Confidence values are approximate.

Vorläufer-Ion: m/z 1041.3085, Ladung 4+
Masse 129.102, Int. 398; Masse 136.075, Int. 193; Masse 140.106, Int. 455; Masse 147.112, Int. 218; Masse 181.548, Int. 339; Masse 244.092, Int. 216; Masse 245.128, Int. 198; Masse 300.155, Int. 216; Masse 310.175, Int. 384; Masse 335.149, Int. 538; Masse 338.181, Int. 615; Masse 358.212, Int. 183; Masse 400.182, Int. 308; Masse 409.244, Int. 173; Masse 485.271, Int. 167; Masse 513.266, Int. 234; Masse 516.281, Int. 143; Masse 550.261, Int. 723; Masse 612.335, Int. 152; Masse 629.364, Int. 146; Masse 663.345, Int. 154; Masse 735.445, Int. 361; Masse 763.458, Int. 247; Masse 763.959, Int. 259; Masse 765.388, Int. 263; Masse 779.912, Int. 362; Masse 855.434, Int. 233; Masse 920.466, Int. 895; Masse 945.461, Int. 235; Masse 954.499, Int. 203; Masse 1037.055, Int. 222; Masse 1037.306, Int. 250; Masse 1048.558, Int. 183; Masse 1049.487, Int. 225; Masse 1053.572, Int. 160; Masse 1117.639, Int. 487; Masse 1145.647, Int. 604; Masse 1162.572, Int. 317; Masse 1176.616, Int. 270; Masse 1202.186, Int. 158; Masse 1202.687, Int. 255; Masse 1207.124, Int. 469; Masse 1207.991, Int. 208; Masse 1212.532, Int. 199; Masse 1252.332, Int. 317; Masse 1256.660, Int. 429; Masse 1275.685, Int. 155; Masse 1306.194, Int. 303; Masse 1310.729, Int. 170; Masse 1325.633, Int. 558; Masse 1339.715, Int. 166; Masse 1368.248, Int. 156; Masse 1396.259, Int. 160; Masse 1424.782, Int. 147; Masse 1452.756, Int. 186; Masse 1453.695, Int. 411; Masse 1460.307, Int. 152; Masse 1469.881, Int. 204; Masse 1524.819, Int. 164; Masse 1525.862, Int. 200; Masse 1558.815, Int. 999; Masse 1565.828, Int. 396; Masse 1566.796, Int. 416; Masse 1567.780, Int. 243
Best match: unknown

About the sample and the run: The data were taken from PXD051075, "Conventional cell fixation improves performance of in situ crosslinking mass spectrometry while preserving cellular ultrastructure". The study covers Escherichia coli and Homo sapiens. Sample details: strain: A549; material: cells; treatment: no fixation; dose: 1 mM labeling reagent; time: 30 min labeling; medium: Ham's F-12K with 10% FBS. Enzymatic digestion was performed using trypsin. Instrument = Orbitrap Eclipse; fragmentation = HCD.